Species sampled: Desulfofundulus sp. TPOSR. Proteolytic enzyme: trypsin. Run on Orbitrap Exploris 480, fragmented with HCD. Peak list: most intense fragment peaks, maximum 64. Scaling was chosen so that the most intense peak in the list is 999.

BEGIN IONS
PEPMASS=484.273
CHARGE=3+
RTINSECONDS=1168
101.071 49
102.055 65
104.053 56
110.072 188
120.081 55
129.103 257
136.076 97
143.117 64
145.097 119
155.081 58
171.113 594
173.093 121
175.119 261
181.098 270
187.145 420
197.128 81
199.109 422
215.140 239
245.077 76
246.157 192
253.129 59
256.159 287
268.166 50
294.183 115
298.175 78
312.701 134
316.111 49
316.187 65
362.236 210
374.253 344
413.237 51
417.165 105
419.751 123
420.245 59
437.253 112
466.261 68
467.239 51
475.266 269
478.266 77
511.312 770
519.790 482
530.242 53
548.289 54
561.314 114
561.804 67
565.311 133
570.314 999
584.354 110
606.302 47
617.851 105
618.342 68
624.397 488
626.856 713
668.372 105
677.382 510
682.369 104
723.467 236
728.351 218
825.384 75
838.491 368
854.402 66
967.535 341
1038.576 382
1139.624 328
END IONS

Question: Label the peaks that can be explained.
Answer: y1 +R 175.119, y2 +A 246.157, y3 +K 374.253, y4 +H 511.312, y4^2 256.159, y5 +L 624.397, y5^2 312.701, y6 +V 723.467, y6^2 362.236, y7 +D 838.491, y7^2 419.751, y8 +E 967.535, y9 +A 1038.576, y9^2 519.790, y10 +T 1139.624, y10^2 570.314, y11^2 +L 626.856, y12^2 +T 677.382, b2 +PT 199.109, b4 +LT 413.237, b7 +AED 728.351, y8-H2O^2 475.266, y10-H2O^2 561.314, y10-NH3^2 561.804, y11-H2O^2 617.851, y11-NH3^2 618.342, y12-H2O^2 668.372, b2-H2O 181.098, b3-H2O 294.183, a2 171.113, p-H2O^3 478.266, internal TA-CO 145.097, internal TA-H2O 155.081, internal TA 173.093, internal TL-CO 187.145, internal TL-H2O 197.128, internal TL 215.140, internal ED 245.077, internal TLT-H2O 298.175, internal TLT 316.187, internal TAED 417.165, immonium E 102.055, immonium H 110.072

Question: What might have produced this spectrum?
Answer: PTLTAEDVLHKAR (99%)

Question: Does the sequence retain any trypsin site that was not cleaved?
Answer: 1 found, after K11.